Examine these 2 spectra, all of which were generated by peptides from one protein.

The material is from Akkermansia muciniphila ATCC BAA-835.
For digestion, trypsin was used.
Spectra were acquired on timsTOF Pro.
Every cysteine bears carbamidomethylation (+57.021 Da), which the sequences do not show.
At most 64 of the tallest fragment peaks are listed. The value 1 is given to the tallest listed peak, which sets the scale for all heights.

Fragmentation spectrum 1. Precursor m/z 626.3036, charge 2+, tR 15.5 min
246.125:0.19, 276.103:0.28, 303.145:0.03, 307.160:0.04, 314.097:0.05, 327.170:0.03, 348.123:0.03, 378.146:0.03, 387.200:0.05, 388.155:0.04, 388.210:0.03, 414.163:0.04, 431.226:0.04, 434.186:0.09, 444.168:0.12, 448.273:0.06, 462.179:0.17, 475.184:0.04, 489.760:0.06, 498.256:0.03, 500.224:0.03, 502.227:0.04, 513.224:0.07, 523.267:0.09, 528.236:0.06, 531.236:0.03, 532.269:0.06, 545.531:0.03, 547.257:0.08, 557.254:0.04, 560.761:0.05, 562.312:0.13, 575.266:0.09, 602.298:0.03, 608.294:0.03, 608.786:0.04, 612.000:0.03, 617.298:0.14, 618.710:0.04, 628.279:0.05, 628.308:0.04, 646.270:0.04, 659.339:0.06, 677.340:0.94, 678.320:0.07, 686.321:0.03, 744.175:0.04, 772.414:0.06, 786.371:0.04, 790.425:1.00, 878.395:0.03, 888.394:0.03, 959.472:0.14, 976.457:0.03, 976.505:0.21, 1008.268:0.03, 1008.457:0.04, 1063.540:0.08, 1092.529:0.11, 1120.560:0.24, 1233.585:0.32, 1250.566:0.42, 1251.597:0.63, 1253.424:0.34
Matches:
1. MGSWIDNTTVK 0.99
Fragment assignments:
b3: 276.103
y7-NH3²⁺: 387.200
a4: 434.186
b4-H2O: 444.168
y4: 448.273
b4: 462.179
int SWID: 502.227
y9-H2O²⁺: 523.267
y9²⁺: 532.269
b5-H2O: 557.254
y5: 562.312
b5: 575.266
precursor-H2O²⁺: 617.298
y6-H2O: 659.339
y6: 677.340
y7-H2O: 772.414
y7: 790.425
y8-NH3: 959.472
y8: 976.505
y9: 1063.540
y10: 1120.560
precursor: 1251.597

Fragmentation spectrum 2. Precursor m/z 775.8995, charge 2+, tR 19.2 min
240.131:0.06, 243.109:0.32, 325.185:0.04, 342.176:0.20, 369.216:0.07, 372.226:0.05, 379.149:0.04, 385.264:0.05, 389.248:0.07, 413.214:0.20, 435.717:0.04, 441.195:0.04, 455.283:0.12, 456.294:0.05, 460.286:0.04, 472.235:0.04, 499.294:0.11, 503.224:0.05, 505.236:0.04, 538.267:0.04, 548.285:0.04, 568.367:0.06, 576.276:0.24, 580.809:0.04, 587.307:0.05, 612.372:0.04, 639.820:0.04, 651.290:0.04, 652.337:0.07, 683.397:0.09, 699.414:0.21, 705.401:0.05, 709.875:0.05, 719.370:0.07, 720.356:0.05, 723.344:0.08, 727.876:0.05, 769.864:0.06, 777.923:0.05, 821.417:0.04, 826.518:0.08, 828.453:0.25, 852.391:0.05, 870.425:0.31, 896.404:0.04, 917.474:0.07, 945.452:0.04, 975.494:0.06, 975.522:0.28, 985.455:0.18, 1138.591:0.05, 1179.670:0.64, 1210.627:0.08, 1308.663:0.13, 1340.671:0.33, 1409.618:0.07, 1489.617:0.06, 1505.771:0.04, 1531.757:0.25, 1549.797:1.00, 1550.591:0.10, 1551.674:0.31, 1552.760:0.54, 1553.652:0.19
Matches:
1. NQVAYFESINRPL 0.99
Fragment assignments:
b2: 243.109
b3: 342.176
b4: 413.214
y4: 499.294
a5: 548.285
b5: 576.276
y5: 612.372
y6: 699.414
y12-H2O²⁺: 709.875
b6: 723.344
y7: 828.453
b7: 852.391
y8: 975.522
y9: 1138.591

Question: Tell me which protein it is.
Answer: L-fucose transporter (Amuc_1833, B2UN40).

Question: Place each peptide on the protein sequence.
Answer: MGSWIDNTTVK (442-452), NQVAYFESINRPL (453-465).

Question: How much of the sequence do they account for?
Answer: 24 of 644 amino acid residues (4%).